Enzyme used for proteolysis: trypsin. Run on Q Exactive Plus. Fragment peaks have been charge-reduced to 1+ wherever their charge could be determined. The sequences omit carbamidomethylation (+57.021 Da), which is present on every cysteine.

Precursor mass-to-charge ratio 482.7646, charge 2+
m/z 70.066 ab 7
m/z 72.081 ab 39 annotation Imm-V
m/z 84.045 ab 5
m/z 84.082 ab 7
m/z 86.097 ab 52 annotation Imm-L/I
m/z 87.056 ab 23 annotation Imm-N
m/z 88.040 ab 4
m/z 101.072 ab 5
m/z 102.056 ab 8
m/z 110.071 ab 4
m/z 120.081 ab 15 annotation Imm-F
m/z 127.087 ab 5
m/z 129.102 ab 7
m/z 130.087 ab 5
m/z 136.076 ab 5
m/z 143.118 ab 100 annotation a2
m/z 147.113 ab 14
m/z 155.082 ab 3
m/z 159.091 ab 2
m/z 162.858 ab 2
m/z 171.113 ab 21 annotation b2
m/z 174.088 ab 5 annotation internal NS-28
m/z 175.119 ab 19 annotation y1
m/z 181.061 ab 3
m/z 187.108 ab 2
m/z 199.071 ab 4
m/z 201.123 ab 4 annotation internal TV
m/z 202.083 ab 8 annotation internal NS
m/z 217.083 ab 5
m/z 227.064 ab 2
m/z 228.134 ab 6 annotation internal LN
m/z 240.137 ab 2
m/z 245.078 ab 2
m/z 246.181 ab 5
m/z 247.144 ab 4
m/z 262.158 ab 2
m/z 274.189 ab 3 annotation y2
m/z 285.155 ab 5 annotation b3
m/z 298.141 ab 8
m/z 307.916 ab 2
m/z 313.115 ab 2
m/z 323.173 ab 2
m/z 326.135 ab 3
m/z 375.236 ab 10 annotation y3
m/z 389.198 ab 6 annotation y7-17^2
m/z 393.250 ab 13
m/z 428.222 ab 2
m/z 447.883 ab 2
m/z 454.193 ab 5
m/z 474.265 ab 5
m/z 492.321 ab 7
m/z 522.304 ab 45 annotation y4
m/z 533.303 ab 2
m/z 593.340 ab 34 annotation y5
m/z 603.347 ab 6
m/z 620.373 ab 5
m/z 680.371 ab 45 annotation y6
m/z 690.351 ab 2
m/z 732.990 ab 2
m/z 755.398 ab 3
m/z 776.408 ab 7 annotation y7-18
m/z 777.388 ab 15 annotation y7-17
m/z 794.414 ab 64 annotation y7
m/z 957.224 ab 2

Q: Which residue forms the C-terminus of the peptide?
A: R (arginine).

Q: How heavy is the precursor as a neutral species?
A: Computed: 963.515 Da. Method: (m/z − 1.00728) × 2.

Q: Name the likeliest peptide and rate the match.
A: GLNSAFTVR (confidence 99%)

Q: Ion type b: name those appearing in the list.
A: b2 and b3.